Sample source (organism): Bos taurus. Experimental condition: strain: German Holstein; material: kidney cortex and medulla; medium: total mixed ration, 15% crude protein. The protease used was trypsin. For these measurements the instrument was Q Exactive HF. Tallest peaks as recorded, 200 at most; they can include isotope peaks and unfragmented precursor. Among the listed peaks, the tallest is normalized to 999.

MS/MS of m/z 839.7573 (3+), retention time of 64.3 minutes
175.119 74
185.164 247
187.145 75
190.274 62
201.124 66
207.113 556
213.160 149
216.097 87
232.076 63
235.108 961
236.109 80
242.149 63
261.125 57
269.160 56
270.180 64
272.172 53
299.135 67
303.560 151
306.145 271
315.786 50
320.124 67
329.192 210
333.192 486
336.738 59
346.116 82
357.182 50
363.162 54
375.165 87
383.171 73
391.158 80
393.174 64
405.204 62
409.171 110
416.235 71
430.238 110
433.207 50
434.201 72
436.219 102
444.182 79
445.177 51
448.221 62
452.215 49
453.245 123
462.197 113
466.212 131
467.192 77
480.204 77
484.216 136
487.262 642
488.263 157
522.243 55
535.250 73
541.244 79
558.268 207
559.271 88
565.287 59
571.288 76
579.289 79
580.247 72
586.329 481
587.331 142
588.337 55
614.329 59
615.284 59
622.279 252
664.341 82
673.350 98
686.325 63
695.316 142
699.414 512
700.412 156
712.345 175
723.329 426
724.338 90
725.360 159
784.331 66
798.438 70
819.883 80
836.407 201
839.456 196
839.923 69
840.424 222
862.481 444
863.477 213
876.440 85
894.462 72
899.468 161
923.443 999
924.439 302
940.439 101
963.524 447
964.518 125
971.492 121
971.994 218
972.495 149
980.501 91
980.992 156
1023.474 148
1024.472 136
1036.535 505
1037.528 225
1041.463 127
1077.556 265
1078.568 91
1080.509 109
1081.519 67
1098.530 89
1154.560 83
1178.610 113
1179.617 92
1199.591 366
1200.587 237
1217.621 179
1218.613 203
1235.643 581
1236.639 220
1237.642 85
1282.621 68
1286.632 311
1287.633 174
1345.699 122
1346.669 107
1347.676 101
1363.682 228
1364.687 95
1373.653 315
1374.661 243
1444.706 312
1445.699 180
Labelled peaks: 175.119 is y1 +R, 272.172 is y2 +P, 329.192 is y3 +G, 430.238 is y4 +T, 487.262 is y5 +G, 586.329 is y6 +V, 699.414 is y7 +L, 862.481 is y8 +Y, 963.524 is y9 +T, 1077.556 is y10 +N, 1178.610 is y11 +T, 1235.643 is y12 +G, 1363.682 is y13 +Q, 980.501 is y19(2+), 213.160 is b2 +VL, 270.180 is b3 +G, 558.268 is b5 +C(+71.04)N, 712.345 is b7 +PG, 940.439 is b9 +PM, 1154.560 is b11 +TL, 1282.621 is b12 +Q, 207.113 is y4-NH3(2+), 1217.621 is y12-H2O, 1218.613 is y12-NH3, 1345.699 is y13-H2O, 1346.669 is y13-NH3, 673.350 is y13-H2O(2+), 894.462 is y17-H2O(2+), 971.492 is y19-H2O(2+), 971.994 is y19-NH3(2+), 541.244 is b5-NH3, 695.316 is b7-NH3, 1023.474 is b10-H2O, 185.164 is a2, 216.097 is internal-TN, 232.076 is internal-GC(+71.04), 242.149 is internal-LQ, 346.116 is internal-GC(+71.04)N, 383.171 is internal-PGPM, 571.288 is internal-PMTLQ, 488.263 is y5 iso1, 559.271 is b5 iso1, 587.331 is y6 iso1, 588.337 is y6 iso2, 700.412 is y7 iso1, 863.477 is y8 iso1, 964.518 is y9 iso1, 972.495 is y19-NH3(2+) iso1, 1024.472 is b10-H2O iso1, 1078.568 is y10 iso1, 1179.617 is y11 iso1, 1236.639 is y12 iso1, 1237.642 is y12 iso2, 1347.676 is y13-NH3 iso1, 1364.687 is y13 iso1
Suggested sequence: VLGC(+71.04)NPGPMTLQGTNTYLVGTGPR - near certain
Modified residues: propionamide on C4
Molecular formula: C108H177N31O34S2
Share of listed intensity explained: 46%
Cleavages seen: 18 of 23
Taxon: Bos taurus
Probably mixed in: YAASSYLSLTSSDWK [z=2] - 235.108 is b2, 306.145 is b3, 333.192 is y2, 393.174 is b4, 448.221 is y3, 535.250 is y4, 622.279 is y5, 723.329 is y6, 923.443 is y8, 1036.535 is y9, 1199.591 is y10, 1373.653 is y12